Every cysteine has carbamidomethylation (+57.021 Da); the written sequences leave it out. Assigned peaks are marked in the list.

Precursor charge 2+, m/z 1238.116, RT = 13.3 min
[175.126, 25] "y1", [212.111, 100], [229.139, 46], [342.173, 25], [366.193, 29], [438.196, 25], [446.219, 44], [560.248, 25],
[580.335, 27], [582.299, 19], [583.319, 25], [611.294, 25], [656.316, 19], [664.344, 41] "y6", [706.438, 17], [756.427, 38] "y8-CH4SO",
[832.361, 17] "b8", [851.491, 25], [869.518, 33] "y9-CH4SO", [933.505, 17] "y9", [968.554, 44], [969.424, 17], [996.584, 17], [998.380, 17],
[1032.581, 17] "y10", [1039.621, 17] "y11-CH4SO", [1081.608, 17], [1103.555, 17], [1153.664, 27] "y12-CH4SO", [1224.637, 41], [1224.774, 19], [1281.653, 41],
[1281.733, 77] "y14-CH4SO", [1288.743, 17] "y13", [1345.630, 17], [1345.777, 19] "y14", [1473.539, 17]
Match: ALDGTPNYANLGANAVLGVSM[Oxidation]ALAR
Estimated confidence: 90%
Molecular formula: C106H175N31O35S; Calculated mass: 2474.2588 Da; Intensity explained: 33%; Bonds covered: 7 of 24; Source protein: Enolase (eno, P48285); Observed mass: 2474.217 Da

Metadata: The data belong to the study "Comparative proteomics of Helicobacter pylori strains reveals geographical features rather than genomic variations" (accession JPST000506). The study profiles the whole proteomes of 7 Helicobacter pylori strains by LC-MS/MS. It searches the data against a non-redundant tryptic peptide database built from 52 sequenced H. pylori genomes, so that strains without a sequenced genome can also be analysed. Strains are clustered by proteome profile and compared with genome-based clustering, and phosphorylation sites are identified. Experimental condition: organism: Helicobacter pylori. Peptides were produced with trypsin as the protease.